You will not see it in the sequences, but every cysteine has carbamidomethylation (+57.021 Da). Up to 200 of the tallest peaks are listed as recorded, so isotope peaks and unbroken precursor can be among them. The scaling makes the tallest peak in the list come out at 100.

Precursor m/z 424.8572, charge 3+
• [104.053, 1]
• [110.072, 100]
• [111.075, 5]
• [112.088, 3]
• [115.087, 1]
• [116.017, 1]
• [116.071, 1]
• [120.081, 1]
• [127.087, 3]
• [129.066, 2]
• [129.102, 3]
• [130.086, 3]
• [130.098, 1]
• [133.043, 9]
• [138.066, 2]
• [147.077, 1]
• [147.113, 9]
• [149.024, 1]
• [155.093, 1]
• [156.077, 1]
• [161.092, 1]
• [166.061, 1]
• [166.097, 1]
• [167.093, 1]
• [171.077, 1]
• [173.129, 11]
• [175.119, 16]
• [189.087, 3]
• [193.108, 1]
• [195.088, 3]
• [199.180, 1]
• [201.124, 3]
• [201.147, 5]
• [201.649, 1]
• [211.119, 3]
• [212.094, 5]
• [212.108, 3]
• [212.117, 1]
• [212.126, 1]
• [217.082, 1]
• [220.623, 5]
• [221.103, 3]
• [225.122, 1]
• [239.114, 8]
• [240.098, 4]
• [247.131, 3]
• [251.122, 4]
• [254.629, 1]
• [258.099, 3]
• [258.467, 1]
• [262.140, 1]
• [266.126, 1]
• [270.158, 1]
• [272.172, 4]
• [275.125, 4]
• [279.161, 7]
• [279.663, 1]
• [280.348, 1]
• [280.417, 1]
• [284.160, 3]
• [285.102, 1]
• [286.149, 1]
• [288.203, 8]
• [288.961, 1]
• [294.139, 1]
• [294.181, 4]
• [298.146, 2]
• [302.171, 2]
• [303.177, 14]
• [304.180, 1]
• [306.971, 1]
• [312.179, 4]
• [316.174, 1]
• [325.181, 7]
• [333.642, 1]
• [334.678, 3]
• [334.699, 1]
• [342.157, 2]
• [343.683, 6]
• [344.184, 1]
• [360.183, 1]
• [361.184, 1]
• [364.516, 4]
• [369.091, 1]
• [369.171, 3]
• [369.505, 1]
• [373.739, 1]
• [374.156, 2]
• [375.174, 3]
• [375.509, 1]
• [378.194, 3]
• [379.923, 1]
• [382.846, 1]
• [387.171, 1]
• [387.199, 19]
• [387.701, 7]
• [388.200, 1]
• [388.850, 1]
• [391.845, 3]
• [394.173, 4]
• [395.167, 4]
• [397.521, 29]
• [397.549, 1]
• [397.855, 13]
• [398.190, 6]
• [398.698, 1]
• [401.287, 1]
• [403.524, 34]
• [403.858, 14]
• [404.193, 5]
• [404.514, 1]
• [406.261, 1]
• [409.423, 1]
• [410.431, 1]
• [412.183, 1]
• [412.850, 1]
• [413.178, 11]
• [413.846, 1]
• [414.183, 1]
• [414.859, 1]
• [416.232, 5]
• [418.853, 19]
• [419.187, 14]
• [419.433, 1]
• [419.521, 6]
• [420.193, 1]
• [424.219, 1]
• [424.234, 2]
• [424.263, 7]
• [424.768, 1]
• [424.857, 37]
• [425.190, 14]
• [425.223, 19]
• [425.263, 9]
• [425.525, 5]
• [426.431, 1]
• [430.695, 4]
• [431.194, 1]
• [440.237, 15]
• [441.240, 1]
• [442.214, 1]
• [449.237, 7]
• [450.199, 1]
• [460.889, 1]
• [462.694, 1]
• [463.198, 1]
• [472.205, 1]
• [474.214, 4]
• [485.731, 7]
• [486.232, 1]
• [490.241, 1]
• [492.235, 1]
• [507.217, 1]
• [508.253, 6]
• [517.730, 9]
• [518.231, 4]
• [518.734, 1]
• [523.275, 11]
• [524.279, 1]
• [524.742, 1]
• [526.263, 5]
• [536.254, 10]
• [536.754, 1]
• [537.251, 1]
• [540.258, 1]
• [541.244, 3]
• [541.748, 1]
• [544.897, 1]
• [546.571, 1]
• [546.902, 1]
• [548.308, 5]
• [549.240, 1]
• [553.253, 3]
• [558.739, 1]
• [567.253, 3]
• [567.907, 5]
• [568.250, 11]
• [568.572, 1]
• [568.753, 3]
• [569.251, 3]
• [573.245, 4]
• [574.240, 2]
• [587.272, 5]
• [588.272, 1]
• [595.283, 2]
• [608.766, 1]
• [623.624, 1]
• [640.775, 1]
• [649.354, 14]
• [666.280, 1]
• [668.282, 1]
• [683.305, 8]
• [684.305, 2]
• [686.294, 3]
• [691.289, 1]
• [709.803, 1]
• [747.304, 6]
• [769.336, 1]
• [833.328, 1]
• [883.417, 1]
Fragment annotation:
y1	175.119
y2	303.177
y3	440.237
y3^2	220.623
y4	587.272
y4^2	294.139
y5	747.304
y5^2	374.156
y6^2	430.695
y7^2	474.214
y8^2	517.730
y9^2	568.250
b2	239.114
b4	413.178
b5	526.263
b6	686.294
b7	833.328
y2-NH3	286.149
y3-NH3^2	212.108
y4-CH4SO	523.275
y4-CH4SO^2	262.140
y5-CH4SO	683.305
y5-CH4SO^2	342.157
y6-CH4SO^2	398.698
y7-CH4SO	883.417
y7-CH4SO^2	442.214
y8-CH4SO^2	485.731
y9-CH4SO^2	536.254
b2-H2O	221.103
b4-H2O	395.167
b5-H2O	508.253
b5-H2O^2	254.629
b6-H2O	668.282
b7-CH4SO	769.336
a2	211.119
precursor-CH4SO^3	403.524
precursor-H2O^3	418.853
precursor^3	424.857
int(TS-CO)	161.092
int(TS-H2O)	171.077
int(SL-CO)	173.129
int(TS)	189.087
int(SL)	201.124
int(HQ)	266.126
int(M[Oxidation]H)	285.102
imm(M)	104.053
imm(H)	110.072
imm(R-NH3)	112.088
imm(C(cam))	133.043
imm(H) isotope	111.075
y2 isotope	304.180
precursor-CH4SO^3 isotope	403.858
precursor-CH4SO^3 2nd isotope	404.193
b4 isotope	414.183
precursor-H2O^3 isotope	419.187
precursor-H2O^3 2nd isotope	419.521
precursor^3 isotope	425.190
precursor^3 2nd isotope	425.525
y6^2 isotope	431.194
y3 isotope	441.240
y8-CH4SO^2 isotope	486.232
y8^2 isotope	518.231
y8^2 2nd isotope	518.734
y4-CH4SO isotope	524.279
y9-CH4SO^2 isotope	536.754
y9-CH4SO^2 2nd isotope	537.251
y9^2 isotope	568.753
y9^2 2nd isotope	569.251
y4 isotope	588.272
y5-CH4SO isotope	684.305
Likeliest peptide: HTSSLCM[Oxidation]HQR [99%]
Mods: oxidation on M7; Chemical formula: C49H81N19O17S2; Mass error: -0.1 ppm; Intensity explained: 58%; Bond coverage: 9 of 9; From protein: Zinc finger protein 664 (ZNF664, Q8N3J9); Position in protein: 154-163; Measured neutral mass: 1271.550 Da; Order not shown by the fragments: none

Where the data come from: This one is from Homo sapiens. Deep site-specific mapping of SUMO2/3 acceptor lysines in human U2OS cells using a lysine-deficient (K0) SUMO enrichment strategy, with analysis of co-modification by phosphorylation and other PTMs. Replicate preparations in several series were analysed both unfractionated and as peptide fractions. The enzyme used for digestion was trypsin. Tandem mass spectra were obtained by HCD.